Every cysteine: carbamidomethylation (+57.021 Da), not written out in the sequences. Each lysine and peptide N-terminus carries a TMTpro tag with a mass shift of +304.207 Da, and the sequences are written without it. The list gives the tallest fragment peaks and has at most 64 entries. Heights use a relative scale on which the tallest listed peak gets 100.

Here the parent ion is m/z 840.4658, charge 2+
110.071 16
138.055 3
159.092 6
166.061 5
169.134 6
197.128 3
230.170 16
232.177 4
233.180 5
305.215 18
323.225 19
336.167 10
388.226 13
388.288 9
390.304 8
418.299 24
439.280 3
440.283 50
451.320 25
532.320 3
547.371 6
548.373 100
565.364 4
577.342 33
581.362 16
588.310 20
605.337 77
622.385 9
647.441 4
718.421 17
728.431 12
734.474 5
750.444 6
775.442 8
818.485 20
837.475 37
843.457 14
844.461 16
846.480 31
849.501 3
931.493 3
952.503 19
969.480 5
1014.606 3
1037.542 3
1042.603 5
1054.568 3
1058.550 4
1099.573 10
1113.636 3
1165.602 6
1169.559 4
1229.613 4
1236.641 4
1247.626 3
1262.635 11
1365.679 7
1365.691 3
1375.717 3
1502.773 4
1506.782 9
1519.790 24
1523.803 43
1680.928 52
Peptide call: LYFN[+0.9840]SQGNK (99%)
Modifications: deamidation on N4
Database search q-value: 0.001
Neutral mass: 1678.917 Da
Stretches of unproven order: none
Ions assigned:
intact tag: 305.215
a1: 390.304
b1: 418.299
y1: 451.320
y2: 565.364
b2: 581.362
y3: 622.385
b3: 728.431
y4: 750.444
y5: 837.475
b4: 843.457
y6: 952.503
b6: 1058.550
y7: 1099.573
b8: 1229.613
y8: 1262.635

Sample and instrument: Sample source (organism): Rattus norvegicus. Experimental condition: material: hippocampus; time: young adult (8 weeks old at start); tmt mix: ethanol gavage and water gavage rats; fraction: 11. Proteolytic enzyme: trypsin. The mass spectrometer was Q Exactive HF.